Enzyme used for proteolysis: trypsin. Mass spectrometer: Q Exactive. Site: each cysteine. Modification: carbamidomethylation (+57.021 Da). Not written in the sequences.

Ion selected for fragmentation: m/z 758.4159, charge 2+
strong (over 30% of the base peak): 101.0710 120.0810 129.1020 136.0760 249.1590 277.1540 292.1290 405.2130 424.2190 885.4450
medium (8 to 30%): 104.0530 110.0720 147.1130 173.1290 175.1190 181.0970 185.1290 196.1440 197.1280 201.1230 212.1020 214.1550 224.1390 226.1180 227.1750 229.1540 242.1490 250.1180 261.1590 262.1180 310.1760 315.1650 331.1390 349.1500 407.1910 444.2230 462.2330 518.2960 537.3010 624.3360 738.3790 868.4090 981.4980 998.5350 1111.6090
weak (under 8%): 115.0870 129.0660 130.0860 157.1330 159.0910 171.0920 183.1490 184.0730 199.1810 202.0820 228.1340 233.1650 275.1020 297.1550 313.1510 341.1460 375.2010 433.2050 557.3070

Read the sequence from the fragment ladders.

Charge 2+ and m/z 758.4159 put the neutral mass of the precursor at 1514.817 Da.

Take water plus a proton (19.018) as the start and read the y series from the C-terminus:
y1 147.1130: +128.0952 = K
y2 310.1760: +163.0630 = Y
y3 424.2190: +114.0430 = N
y4 537.3010: +113.0820 = L/I
y5 624.3360: +87.0350 = S
y6 738.3790: +114.0430 = N
y7 885.4450: +147.0660 = F
y8 998.5350: +113.0900 = L/I
y9 1111.6090: +113.0740 = L/I
Gap between the last y ion and the whole peptide (MH+): 404.22 = a gap of unknown composition

b fragments, read from the N-terminus, starting with one proton (1.007):
b2 277.1540: +276.1467 = a gap that fits L/I + Y (order open)
b3 405.2130: +128.0590 = Q
b4 518.2960: +113.0830 = L/I

Reading, N- to C-terminus: {276.1467}QLLFNSLNYK (unresolved stretches are given as masses). L = Leu or Ile.

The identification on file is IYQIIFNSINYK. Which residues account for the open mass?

The gap of 276.1467 is IY, calculated 276.147.
Its calculated mass is 1514.813 Da, and the precursor gives 1514.817.

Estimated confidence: very high
Annotated peaks: 101.0710 is imm(Q), 120.0810 is imm(F), 129.1020 is y1-H2O, 130.0860 is y1-NH3, 136.0760 is imm(Y), 147.1130 is y1, 173.1290 is int. SI-CO, 184.0730 is int. NS-H2O, 199.1810 is int. II-CO, 201.1230 is int. SI, 202.0820 is int. NS, 214.1550 is int. QI-CO, 227.1750 is int. II, 228.1340 is int. IN, 233.1650 is int. IF-CO, 242.1490 is int. QI, 249.1590 is a2, 261.1590 is int. IF, 262.1180 is int. FN, 277.1540 is b2, 292.1290 is int. YQ, 297.1550 is int. NSI-H2O, 310.1760 is y2, 315.1650 is int. NSI, 331.1390 is int. FNS-H2O, 349.1500 is int. FNS, 375.2010 is int. IFN, 405.2130 is b3, 407.1910 is y3-NH3, 424.2190 is y3, 462.2330 is int. IFNS, 518.2960 is b4, 537.3010 is y4, 624.3360 is y5, 738.3790 is y6, 868.4090 is y7-NH3, 885.4450 is y7, 981.4980 is y8-NH3, 998.5350 is y8, 1111.6090 is y9